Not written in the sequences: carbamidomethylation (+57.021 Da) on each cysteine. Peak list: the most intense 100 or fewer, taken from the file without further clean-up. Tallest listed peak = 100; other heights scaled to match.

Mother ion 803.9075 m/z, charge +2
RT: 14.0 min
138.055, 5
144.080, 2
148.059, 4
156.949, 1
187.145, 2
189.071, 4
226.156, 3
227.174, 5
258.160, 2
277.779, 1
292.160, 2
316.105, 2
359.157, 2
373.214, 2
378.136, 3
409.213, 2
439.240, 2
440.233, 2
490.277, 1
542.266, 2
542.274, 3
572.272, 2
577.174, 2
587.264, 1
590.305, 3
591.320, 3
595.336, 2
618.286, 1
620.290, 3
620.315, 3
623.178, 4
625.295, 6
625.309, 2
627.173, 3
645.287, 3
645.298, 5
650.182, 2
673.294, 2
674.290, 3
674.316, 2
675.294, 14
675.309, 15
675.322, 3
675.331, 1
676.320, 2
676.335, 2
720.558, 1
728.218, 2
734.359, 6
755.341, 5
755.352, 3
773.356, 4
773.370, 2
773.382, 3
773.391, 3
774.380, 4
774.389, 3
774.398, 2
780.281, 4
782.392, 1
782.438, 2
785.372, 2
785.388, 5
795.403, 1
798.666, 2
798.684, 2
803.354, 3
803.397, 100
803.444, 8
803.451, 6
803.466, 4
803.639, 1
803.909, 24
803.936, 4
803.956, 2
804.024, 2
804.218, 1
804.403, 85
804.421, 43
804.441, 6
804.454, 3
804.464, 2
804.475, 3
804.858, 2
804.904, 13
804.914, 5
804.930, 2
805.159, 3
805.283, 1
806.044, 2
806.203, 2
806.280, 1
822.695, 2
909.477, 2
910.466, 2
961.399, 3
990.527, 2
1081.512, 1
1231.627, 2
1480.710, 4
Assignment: unidentified
Precursor neutral mass: 1605.800 Da

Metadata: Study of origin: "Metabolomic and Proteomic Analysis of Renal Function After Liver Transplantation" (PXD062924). Species of origin: Homo sapiens. Sample details: run type: pooled QC; method: iterative MS/MS, 8 µl injection, HSA/immunoglobulin depleted. The proteins underwent trypsin digestion. The fragmentation method was CID.